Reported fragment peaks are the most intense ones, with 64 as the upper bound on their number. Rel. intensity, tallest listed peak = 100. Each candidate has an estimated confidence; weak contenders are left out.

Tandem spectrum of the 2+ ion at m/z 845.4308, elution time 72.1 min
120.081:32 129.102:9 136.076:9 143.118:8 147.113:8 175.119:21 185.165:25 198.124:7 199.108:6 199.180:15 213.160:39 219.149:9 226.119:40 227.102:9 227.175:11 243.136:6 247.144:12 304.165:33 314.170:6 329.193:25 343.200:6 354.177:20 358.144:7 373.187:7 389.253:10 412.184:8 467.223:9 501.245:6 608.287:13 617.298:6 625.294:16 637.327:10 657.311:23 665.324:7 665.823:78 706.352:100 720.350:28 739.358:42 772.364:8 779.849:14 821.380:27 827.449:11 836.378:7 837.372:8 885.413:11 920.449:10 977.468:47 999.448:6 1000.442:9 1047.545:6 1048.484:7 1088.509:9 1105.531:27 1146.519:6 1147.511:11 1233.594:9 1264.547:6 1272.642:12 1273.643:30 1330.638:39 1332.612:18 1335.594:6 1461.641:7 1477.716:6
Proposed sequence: LVFPQQGVDPAAYER
Confidence: 0.99
Alternative assignments: none
Monoisotopic mass: 1688.8522 Da; Precursor error: -3.1 ppm; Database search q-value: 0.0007; Residues whose order the peaks leave open: L1-V2, P10-A12
Matched peaks: y6 (706.352), y12++ (665.823), y9 (977.468), y13++ (739.358), internal PQ (226.119), y12 (1330.638), b2 (213.160), y2 (304.165), F immonium (120.081), y10 (1105.531), y7 (821.380), a2 (185.165), y12-NH3++ (657.311), y1 (175.119), internal PQQ (354.177), internal PQQGVD (625.294), y11-H2O++ (608.287), internal VF (247.144), y8 (920.449), y11 (1233.594), internal VF-CO (219.149), Y immonium (136.076), y3 (467.223), y10-NH3 (1088.509), internal FPQ (373.187), internal PQ-CO (198.124), internal FPQQ (501.245), y11++ (617.298), y13 (1477.716)

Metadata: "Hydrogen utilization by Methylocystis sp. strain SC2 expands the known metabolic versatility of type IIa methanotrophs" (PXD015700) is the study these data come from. Species: Methylocystis hydrogenophila. The enzyme used for digestion was trypsin. Mass spectrometer used: Q Exactive.